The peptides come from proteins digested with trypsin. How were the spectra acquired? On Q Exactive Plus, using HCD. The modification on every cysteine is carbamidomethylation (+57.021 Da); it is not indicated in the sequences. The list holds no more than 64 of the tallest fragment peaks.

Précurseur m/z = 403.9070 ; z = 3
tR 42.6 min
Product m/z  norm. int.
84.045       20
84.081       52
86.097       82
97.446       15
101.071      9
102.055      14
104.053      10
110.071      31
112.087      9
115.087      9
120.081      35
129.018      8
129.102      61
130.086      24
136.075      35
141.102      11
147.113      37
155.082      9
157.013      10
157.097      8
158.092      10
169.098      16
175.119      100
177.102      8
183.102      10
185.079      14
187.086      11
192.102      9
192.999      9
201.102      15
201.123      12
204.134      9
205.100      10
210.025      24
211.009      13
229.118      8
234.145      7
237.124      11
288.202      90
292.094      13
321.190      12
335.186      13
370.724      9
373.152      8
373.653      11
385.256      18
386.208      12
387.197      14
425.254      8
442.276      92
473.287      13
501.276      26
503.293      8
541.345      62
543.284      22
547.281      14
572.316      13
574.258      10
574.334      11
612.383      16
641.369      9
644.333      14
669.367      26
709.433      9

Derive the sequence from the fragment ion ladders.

Neutral mass 1208.699 Da (precursor m/z 403.9070, 3+).

y ladder, starting at 19.018 for water plus a proton, read from the C-terminus:
y1 175.119: +156.101 = R
y2 288.202: +113.083 = L/I
y3 385.256: +97.054 = P
y4 442.276: +57.020 = G
y5 541.345: +99.069 = V
y6 612.383: +71.038 = A
y7 709.433: +97.050 = P
From the last y ion to the whole peptide (MH+): 500.27 = a gap of unknown composition

For the b series, read from the N-terminus and start from a proton (1.007):
b? 501.276: +500.269 = a gap of unknown composition
b? 669.367: +168.091 = perhaps A + P (order unknown)

The steps fix (500.269 Da)PAVGPLR, where a mass stands for residues that they leave open. Each L may be isoleucine.

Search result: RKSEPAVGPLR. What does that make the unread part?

500.269 Da is RKSE, whose residues add up to 500.271.
Total: 1208.699 Da calculated, 1208.699 Da from the precursor.

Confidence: 0.99
Peak labels:
m/z 175.12: y1
m/z 288.20: y2
m/z 385.26: y3
m/z 442.28: y4
m/z 541.35: y5
m/z 612.38: y6
m/z 709.43: y7
m/z 501.28: b4
m/z 669.37: b6
m/z 335.19: b6++
m/z 158.09: y1-NH3
m/z 425.25: y4-NH3
m/z 641.37: a6
m/z 129.10: int. VG-CO
m/z 141.10: int. PA-CO
m/z 155.08: int. GP
m/z 157.10: int. VG
m/z 169.10: int. PA
m/z 84.05: imm. E-H2O
m/z 84.08: imm. K-NH3
m/z 86.10: imm. L/I
m/z 102.06: imm. E
m/z 112.09: imm. R-NH3